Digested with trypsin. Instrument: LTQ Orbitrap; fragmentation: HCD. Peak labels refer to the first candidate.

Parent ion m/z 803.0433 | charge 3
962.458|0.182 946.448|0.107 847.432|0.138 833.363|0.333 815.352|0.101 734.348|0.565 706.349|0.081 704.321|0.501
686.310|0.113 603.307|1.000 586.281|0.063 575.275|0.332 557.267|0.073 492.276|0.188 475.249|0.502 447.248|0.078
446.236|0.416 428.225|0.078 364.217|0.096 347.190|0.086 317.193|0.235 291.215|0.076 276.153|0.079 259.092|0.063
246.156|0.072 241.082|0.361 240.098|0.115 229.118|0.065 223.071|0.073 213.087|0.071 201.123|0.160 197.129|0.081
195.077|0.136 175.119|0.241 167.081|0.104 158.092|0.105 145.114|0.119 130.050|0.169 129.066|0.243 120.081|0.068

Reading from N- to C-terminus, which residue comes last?
That is arginine (R).

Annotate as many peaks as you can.
y1 175.119, y2 246.156, y3 317.193, y4 446.236, y5 575.275, y6 704.321, y7 833.363, y8 946.448, b1 276.153, b2 347.190, b3 475.249, b4 603.307, b5 734.348, b6 847.432, b7 962.458, y1-NH3 158.092, y4-H2O 428.225, y5-H2O 557.267, y6-H2O 686.310, y7-H2O 815.352, b4-NH3 586.281, a3 447.248, a5 706.349, int(LD-CO) 201.123, int(LD) 229.118, int(EE-H2O) 241.082, int(EE) 259.092

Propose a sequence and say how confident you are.
(+144.10)-MAQQMLDLEEQLEEEEAAR - 99%